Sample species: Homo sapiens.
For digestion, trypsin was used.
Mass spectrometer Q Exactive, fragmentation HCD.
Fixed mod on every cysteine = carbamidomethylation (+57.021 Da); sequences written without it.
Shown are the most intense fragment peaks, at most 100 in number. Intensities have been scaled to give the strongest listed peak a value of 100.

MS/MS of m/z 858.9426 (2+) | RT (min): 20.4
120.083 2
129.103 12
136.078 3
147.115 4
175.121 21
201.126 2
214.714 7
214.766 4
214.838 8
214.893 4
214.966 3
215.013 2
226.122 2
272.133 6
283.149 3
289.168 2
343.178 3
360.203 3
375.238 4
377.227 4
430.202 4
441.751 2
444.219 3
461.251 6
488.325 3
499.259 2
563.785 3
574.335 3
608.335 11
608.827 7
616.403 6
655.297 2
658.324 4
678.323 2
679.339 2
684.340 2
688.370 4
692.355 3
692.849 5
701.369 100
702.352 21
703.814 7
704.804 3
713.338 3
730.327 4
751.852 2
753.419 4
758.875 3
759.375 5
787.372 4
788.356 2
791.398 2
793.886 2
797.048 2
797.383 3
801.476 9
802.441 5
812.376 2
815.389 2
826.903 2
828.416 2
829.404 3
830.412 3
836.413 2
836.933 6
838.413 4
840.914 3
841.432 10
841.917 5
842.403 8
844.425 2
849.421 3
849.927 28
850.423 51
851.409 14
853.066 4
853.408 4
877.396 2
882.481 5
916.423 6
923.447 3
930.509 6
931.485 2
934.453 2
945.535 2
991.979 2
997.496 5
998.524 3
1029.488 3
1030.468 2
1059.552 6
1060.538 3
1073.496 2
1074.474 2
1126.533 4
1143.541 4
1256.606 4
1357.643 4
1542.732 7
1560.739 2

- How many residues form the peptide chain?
  It contains 15 residues.

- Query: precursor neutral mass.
  The m/z less the proton mass (1.00728), all multiplied by 2, is 1715.871 Da.

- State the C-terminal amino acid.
  Arginine, i.e. R.

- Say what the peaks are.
  y1 +R at 175.121, y2 +N at 289.168, y3 +A at 360.203, y4 +T at 461.251, y5 +L at 574.335, y6 +N at 688.370, y7 +L at 801.476, y8 +E at 930.509, y9 +E at 1059.552, y10++ +R at 608.335, y12++ +GE at 701.369, y13++ +D at 758.875, b2 +IS at 201.126, b6 at 658.324, b7 +E at 787.372, b8 +E at 916.423, b9 +L at 1029.488, b10 +N at 1143.541, b11 +L at 1256.606, b12 +T at 1357.643, b12++ at 679.339, b14 +AN at 1542.732, y2-NH3 at 272.133, y3-NH3 at 343.178, y4-NH3 at 444.219, y12-H2O++ at 692.355, y12-NH3++ at 692.849, y14-NH3++ at 793.886, b10-NH3 at 1126.533, a7 at 759.375, prec-H2O++ at 849.927, prec-NH3++ at 850.423

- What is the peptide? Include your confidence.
  * ISDGEREELNLTANR, confident, 99%

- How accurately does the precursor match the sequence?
  +15.6 ppm, based on a calculated m/z of 858.9292.

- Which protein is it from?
  BAG family molecular chaperone regulator 2 (BAG2, O95816), residues 72 to 86.